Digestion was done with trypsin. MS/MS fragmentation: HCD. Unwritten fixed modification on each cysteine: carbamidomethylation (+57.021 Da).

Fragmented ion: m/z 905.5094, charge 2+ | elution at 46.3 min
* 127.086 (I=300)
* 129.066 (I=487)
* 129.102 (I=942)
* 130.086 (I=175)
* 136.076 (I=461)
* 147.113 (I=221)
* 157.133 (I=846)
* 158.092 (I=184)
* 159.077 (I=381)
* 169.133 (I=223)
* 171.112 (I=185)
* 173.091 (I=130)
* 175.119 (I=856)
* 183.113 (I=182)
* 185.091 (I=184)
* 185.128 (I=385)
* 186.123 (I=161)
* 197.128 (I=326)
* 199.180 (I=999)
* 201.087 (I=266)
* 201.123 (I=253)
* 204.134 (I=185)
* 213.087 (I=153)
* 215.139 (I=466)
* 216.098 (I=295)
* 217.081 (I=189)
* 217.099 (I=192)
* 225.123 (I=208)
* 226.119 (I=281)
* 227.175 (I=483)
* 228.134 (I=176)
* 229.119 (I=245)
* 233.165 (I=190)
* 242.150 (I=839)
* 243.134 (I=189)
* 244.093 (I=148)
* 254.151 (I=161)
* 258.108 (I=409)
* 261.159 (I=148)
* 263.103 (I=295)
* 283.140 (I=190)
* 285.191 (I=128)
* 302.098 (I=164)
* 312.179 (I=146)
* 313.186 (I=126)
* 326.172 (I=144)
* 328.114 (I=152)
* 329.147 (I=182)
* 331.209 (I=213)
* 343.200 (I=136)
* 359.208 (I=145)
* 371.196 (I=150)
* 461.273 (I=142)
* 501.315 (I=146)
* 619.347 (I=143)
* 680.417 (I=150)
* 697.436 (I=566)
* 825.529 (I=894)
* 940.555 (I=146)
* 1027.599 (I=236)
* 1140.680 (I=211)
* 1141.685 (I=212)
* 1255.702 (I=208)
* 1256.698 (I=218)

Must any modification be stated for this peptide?
Modifications to report: none.

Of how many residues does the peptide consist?
The peptide is 18 residues long.

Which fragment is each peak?
157.133 a2, 158.092 y1-NH3, 175.119 y1, 185.128 b2, 228.134 int GLG, 242.150 b3, 254.151 int PVG, 258.108 int GAE, 285.191 a4, 313.186 b4, 331.209 y3, 501.315 y5, 619.347 y12-H2O++, 697.436 y7, 825.529 y8, 940.555 y9, 1027.599 y10, 1140.680 y11, 1141.685 y11 M+1, 1255.702 y12, 1256.698 y12 M+1

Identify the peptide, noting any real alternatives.
AIGAELDLSDKPVGLGVR
Conf.: 99%